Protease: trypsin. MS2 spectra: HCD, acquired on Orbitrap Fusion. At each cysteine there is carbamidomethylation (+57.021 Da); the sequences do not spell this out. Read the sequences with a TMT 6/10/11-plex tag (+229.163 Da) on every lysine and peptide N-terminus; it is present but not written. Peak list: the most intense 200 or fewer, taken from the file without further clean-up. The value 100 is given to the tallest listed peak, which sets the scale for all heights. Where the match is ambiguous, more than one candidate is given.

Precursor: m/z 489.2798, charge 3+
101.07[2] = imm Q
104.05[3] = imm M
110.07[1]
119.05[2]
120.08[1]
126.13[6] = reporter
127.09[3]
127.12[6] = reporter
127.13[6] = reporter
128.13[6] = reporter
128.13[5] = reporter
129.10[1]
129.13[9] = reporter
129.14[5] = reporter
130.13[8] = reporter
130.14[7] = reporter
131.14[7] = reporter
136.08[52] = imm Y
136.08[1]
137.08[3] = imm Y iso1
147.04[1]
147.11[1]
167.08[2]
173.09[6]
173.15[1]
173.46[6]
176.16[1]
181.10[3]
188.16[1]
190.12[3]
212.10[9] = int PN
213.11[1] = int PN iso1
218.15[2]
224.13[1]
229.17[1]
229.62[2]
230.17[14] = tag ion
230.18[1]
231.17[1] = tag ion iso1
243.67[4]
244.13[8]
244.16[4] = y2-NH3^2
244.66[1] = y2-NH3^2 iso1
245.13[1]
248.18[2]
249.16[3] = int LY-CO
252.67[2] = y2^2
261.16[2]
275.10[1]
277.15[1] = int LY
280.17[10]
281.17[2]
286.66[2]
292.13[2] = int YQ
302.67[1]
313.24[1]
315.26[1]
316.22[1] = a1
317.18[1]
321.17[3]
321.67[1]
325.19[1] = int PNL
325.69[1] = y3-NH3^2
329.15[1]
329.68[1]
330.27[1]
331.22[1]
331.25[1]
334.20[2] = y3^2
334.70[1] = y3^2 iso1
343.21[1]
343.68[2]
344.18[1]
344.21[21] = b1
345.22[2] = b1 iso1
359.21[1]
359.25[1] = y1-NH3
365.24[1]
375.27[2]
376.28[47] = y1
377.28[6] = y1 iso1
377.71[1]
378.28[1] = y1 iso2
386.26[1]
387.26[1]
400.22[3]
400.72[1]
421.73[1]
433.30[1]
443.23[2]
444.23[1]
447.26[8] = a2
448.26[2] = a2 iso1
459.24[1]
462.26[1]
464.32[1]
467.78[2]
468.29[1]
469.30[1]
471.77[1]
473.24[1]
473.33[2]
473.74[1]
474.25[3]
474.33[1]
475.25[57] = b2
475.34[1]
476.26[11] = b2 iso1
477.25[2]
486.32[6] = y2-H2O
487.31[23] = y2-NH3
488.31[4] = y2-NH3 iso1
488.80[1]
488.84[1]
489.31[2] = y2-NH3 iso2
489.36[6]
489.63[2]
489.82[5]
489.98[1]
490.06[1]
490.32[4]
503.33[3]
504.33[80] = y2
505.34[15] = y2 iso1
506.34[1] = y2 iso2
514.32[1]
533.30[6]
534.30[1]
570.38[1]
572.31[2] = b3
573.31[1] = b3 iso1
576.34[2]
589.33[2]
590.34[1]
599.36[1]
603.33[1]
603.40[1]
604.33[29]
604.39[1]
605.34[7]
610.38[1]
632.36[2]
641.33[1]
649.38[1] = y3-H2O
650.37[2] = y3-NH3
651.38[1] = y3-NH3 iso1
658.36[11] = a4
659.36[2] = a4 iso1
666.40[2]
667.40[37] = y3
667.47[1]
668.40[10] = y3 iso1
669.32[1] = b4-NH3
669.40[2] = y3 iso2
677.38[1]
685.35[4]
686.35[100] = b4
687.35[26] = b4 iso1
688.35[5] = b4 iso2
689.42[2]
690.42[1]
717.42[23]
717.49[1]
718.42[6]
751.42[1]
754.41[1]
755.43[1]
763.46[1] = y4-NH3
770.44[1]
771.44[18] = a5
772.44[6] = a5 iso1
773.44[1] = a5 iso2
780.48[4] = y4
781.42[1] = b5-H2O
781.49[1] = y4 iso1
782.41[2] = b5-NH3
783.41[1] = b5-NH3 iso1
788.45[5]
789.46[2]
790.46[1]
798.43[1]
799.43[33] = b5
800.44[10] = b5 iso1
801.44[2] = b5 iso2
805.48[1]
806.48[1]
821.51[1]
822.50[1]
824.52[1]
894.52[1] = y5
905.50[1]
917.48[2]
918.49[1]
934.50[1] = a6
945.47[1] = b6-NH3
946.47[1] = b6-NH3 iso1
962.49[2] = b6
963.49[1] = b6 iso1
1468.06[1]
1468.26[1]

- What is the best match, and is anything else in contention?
  NMPNLYQK (99%)

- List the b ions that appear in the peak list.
  b1, b2, b3, b4, b5 and b6.

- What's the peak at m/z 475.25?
  m/z 475.25 corresponds to b2, i.e. the first 2 residues (NM), charge 1+.

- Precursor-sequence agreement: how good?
  The mass error is +0.8 ppm, as the calculated m/z is 489.2794.

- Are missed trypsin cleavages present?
  Missed sites: 0.